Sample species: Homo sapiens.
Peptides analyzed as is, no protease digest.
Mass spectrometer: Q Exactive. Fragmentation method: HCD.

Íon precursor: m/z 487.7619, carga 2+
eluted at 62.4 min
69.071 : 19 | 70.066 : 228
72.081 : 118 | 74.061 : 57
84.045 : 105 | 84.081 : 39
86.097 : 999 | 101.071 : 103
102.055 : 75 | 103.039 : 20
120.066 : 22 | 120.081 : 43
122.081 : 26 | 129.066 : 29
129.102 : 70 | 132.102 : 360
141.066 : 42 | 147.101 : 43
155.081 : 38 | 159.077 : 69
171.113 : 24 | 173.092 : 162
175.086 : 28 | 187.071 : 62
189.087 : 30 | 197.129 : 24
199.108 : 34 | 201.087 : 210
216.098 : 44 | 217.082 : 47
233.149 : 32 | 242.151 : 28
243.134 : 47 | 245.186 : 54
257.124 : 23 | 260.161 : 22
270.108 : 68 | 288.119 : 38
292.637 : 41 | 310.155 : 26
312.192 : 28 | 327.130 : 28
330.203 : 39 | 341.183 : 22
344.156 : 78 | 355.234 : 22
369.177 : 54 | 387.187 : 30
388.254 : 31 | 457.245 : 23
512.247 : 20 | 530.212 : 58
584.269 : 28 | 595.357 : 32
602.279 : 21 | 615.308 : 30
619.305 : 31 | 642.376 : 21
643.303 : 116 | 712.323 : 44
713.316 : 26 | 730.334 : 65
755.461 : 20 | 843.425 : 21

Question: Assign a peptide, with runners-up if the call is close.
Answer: AESVSQQIL [99%]

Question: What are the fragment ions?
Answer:
132.102	y1
245.186	y2
201.087	b2
288.119	b3
387.187	b4
602.279	b6
730.334	b7
843.425	b8
355.234	y3-18
270.108	b3-18
369.177	b4-18
584.269	b6-18
712.323	b7-18
713.316	b7-17
173.092	a2
189.087	ES-28 internal
216.098	SQ internal
217.082	ES internal
242.151	QI internal
257.124	QQ internal
344.156	SQQ internal
72.081	immonium V
84.045	immonium E-18
86.097	immonium L/I
101.071	immonium Q
102.055	immonium E

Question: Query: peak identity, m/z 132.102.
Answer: At m/z 132.102 the ion is y1, which denotes the last residue (L), charge 1+.

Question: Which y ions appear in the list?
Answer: y1 and y2.

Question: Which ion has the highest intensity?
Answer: The signal at m/z 86.097 corresponds to immonium L/I, namely the immonium ion of leucine or isoleucine.

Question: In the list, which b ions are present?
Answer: b2, b3, b4, b6, b7 and b8.